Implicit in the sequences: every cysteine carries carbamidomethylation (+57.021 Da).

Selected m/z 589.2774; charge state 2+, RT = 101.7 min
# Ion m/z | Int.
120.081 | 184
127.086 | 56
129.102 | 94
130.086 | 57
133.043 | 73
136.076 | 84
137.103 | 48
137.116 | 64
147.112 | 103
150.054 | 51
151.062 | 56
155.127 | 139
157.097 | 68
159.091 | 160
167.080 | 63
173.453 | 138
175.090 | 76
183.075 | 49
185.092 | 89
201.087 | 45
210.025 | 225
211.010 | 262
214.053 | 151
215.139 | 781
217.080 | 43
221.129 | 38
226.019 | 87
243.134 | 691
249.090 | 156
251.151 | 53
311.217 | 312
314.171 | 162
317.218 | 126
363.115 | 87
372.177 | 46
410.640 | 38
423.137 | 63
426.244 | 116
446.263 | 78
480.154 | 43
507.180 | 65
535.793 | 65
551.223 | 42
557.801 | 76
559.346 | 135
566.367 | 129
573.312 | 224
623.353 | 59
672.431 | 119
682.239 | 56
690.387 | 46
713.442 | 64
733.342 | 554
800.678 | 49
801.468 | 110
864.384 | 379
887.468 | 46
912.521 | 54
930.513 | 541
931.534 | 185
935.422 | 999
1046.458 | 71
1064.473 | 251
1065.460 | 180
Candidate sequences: {"LEAMCFDGVK(+8.01)": "firm, 99%"}
PTMs: a heavy SILAC label on K10
Molecular formula: C44[13C]6H80N10[15N]2O16S2
Calculated monoisotopic mass: 1176.5399 Da
Explained intensity: 53%
Taxon: Homo sapiens
Annotated peaks:
m/z 120.08: F immonium
m/z 129.10: int(GV-CO)
m/z 133.04: C(cam) immonium
m/z 137.12: y1-H2O
m/z 155.13: y1
m/z 157.10: int(GV)
m/z 183.08: int(EA-H2O)
m/z 201.09: int(EA)
m/z 215.14: a2
m/z 243.13: b2
m/z 311.22: y3
m/z 314.17: b3
m/z 363.12: int(AMC)
m/z 426.24: y4
m/z 480.15: int(CFDG)
m/z 573.31: y5
m/z 733.34: y6
m/z 864.38: y7
m/z 935.42: y8
m/z 1046.46: y9-H2O

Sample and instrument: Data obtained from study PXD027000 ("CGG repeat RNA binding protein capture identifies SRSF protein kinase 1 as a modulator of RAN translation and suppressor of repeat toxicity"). Organism: Homo sapiens. Sample details: strain: HEK293T; material: cells; extract: FLAG pull-down of PP7-tagged RNA. Peptides were generated by digestion with trypsin. Precursors were fragmented using HCD; instrument: Orbitrap Fusion.